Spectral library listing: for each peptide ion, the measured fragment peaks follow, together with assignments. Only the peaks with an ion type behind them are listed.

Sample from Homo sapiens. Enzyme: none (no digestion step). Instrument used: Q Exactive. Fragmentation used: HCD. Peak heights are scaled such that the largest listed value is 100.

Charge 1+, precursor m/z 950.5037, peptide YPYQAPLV
(623.287, 100) (b5)
(595.291, 73) (a5)
(460.222, 64) (internal PYQA)
(552.249, 57) (b4)
(389.185, 55) (internal PYQ)
(328.225, 47) (y3)
(261.125, 29) (b2)
(233.130, 26) (a2)
(136.077, 23) (imm Y)
(399.263, 20) (y4)
(211.146, 20) (internal PL)
(424.190, 16) (b3)
(833.426, 14) (b7)
(363.169, 12) (internal YQA)
(292.131, 10) (internal YQ)
(606.260, 10) (b5-NH3)
(183.150, 9) (internal PL-CO)
(524.254, 9) (a4)
(787.441, 8) (y7)
(805.430, 7) (a7)
(535.222, 7) (b4-NH3)
(200.104, 6) (internal QA)
(169.098, 6) (internal AP)
(720.340, 6) (b6)
(282.183, 5) (internal APL)
(933.477, 5) (prec-NH3)
(231.172, 5) (y2)
(101.072, 5) (imm Q)
(527.323, 5) (y5)
(932.497, 4) (prec-H2O)
(670.359, 4) (internal PYQAPL)
(605.276, 3) (b5-H2O)
Confidence: secure, 99%

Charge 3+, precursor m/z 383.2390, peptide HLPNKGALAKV
(251.152, 100) (b2)
(223.157, 86) (a2)
(287.162, 28) (b5-NH3 2+)
(449.282, 24) (y9 2+)
(377.564, 20) (prec-NH3 3+)
(246.183, 18) (y2)
(558.365, 16) (y6)
(317.221, 11) (y3)
(430.305, 10) (y4)
(315.182, 7) (b6-H2O 2+)
(359.706, 6) (b7 2+)
(686.461, 6) (y7)
(315.675, 6) (b6-NH3 2+)
Confidence: secure, 99%

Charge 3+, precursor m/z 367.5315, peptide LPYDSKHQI
(494.252, 100) (y8 2+)
(233.130, 98) (internal PY-CO)
(727.379, 58) (y6)
(890.443, 56) (y7)
(376.153, 43) (internal PYD)
(397.222, 42) (y3)
(306.679, 41) (y5 2+)
(136.077, 41) (imm Y)
(445.725, 29) (y7 2+)
(261.125, 26) (internal PY)
(242.151, 26) (y2-H2O)
(329.837, 20) (y8 3+)
(243.136, 19) (y2-NH3)
(485.740, 19) (y8-NH3 2+)
(612.351, 18) (y5)
(266.126, 15) (internal HQ)
(298.166, 14) (y5-NH3 2+)
(183.150, 13) (a2)
(260.162, 13) (y2)
(874.417, 12) (y7-NH3 M+1)
(132.103, 12) (y1)
(873.416, 12) (y7-NH3)
(591.282, 10) (internal PYDSK)
(489.238, 9) (b4)
(437.212, 8) (y7-NH3 2+)
(279.099, 8) (internal YD)
(335.185, 7) (internal SKH-H2O)
(211.146, 7) (b2)
(481.255, 6) (internal SKHQ)
(468.223, 6) (internal DSKH)
(709.370, 5) (y6-H2O)
(216.136, 5) (internal SK)
(353.196, 5) (internal SKH)
(364.193, 5) (y6 2+)
Confidence: secure, 99%

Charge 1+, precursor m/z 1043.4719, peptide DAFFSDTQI
(334.142, 100) (b3)
(120.082, 78) (imm F)
(481.212, 24) (b4)
(230.115, 23) (internal TQ)
(784.321, 17) (b7)
(187.073, 15) (b2)
(451.185, 15) (internal FSDT)
(304.116, 14) (internal SDT)
(260.162, 13) (y2)
(568.244, 13) (b5)
(766.310, 13) (b7-H2O)
(497.207, 12) (internal FFSD)
(350.137, 12) (internal FSD)
(295.146, 11) (internal FF)
(267.151, 11) (internal FF-CO)
(242.152, 11) (y2-H2O)
(432.175, 10) (internal SDTQ)
(361.211, 10) (y3)
(453.216, 10) (a4)
(235.109, 9) (internal FS)
(550.233, 7) (b5-H2O)
(217.083, 7) (internal DT)
(683.273, 7) (b6)
(332.127, 7) (internal FSD-H2O)
(327.132, 7) (internal DTQ-H2O)
(286.105, 7) (internal SDT-H2O)
(382.179, 6) (internal FFS)
(458.228, 6) (y4-H2O)
(345.143, 6) (internal DTQ)
(545.262, 6) (y5-H2O)
(665.260, 5) (b6-H2O)
(692.330, 5) (y6-H2O)
(540.249, 5) (a5)
(212.105, 5) (internal TQ-H2O)
(710.341, 5) (y6)
(894.370, 5) (b8-H2O)
(343.200, 4) (y3-H2O)
(203.068, 4) (internal SD)
(219.114, 4) (internal AF)
(563.272, 4) (y5)
Confidence: secure, 99%

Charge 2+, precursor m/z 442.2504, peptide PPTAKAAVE
(393.724, 100) (y8 2+)
(786.441, 70) (y8)
(148.061, 65) (y1)
(368.724, 32) (b8 2+)
(637.372, 30) (b7)
(247.131, 29) (y2)
(689.387, 28) (y7)
(540.318, 28) (internal PTAKAA)
(495.296, 25) (b5)
(319.189, 20) (b7 2+)
(736.440, 19) (b8)
(171.114, 17) (internal AV)
(398.243, 17) (internal PTAK)
(588.340, 17) (y6)
(143.119, 15) (internal AV-CO)
(566.334, 14) (b6)
(469.280, 12) (internal PTAKA)
(433.245, 11) (prec-H2O 2+)
(130.051, 11) (y1-H2O)
(195.114, 10) (b2)
(102.056, 10) (imm E)
(199.109, 9) (internal PT)
(274.665, 8) (b6-H2O 2+)
(548.322, 8) (b6-H2O)
(177.104, 8) (b2-H2O)
(200.141, 7) (internal AK)
(517.302, 6) (y5)
(270.147, 6) (internal PTA)
(609.378, 6) (a7)
(283.671, 6) (b6 2+)
(367.199, 6) (b4)
(384.720, 6) (y8-H2O 2+)
(370.247, 5) (internal KAAV)
(768.431, 5) (y8-H2O)
(167.119, 5) (a2)
(143.083, 5) (internal AA)
(708.448, 5) (a8)
Confidence: secure, 99%